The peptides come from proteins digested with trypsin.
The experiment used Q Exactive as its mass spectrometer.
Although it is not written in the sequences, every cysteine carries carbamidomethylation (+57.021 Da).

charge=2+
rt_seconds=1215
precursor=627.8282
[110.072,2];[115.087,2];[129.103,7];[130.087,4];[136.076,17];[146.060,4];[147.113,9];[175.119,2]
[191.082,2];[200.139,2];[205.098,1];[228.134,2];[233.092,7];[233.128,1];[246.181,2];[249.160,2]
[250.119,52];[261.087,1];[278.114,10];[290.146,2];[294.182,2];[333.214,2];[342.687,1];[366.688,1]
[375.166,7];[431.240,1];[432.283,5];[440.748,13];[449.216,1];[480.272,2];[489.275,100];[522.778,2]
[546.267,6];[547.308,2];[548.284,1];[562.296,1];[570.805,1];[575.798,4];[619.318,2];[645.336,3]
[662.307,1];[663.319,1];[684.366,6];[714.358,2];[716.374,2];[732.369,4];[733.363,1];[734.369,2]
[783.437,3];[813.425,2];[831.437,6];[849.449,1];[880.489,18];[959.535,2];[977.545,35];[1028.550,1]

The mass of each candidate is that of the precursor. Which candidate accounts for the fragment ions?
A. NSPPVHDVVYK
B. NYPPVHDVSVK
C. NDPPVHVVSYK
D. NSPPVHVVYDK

B

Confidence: 0.99
Labelled peaks:
147.113  y1
246.181  y2
333.214  y3
432.283  y4
547.308  y5
684.366  y6
342.687  y6^2
783.437  y7
880.489  y8
440.748  y8^2
977.545  y9
489.275  y9^2
570.805  y10^2
278.114  b2
375.166  b3
129.103  y1-18
130.087  y1-17
959.535  y9-18
480.272  y9-18^2
562.296  y10-17^2
261.087  b2-17
546.267  b10-17^2
250.119  a2
619.318  prec-17^2
294.182  int(PPV)
431.240  int(PPVH)
449.216  int(PVHD)
548.284  int(PVHDV)
645.336  int(PPVHDV)
110.072  Imm-H
136.076  Imm-Y